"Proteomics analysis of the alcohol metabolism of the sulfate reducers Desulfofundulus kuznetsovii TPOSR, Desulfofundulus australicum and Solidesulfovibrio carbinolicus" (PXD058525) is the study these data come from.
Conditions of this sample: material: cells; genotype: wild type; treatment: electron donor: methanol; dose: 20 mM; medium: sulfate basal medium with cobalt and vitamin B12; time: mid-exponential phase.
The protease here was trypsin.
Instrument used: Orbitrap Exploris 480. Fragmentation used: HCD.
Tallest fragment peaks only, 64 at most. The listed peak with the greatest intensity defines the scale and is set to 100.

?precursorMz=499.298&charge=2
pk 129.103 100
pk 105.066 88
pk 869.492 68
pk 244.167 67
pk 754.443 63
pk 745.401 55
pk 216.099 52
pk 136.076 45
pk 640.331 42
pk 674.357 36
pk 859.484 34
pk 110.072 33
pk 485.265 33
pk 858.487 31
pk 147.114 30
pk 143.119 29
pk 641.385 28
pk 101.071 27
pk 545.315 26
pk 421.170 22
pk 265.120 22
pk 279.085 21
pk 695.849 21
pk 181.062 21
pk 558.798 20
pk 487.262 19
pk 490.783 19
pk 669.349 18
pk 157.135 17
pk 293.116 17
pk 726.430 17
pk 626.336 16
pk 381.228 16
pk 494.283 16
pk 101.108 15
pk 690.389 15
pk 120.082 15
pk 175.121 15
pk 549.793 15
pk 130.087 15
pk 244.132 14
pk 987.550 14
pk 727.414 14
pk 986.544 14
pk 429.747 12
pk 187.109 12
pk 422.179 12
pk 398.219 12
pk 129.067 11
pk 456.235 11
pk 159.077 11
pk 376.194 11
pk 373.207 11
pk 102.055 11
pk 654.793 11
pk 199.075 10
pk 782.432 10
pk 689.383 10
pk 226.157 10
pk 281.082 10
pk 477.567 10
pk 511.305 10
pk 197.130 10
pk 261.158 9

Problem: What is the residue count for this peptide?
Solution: Residue count: 8.

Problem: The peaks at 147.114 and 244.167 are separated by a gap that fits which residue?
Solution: Peak-to-peak difference 97.053; matches proline (P), residue mass 97.053.

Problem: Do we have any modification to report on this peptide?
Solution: Nope.

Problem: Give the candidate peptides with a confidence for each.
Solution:
* KDIFIHPK 99%

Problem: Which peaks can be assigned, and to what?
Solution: y(1)-H2O+ 129.103 | y(7)+ 869.492 | y(2)+ 244.167 | imm H 110.072 | y(1)+ 147.114 | y(5)+ 641.385 | b(4)-NH3+ 487.262 | precursor-NH3++ 490.783 | y(3)+ 381.228 | a(1)+ 101.108 | imm F 120.082 | y(1)-NH3+ 130.087 | b(2)+ 244.132 | internal FIH 398.219 | y(2)-H2O+ 226.157 | internal IFIH 511.305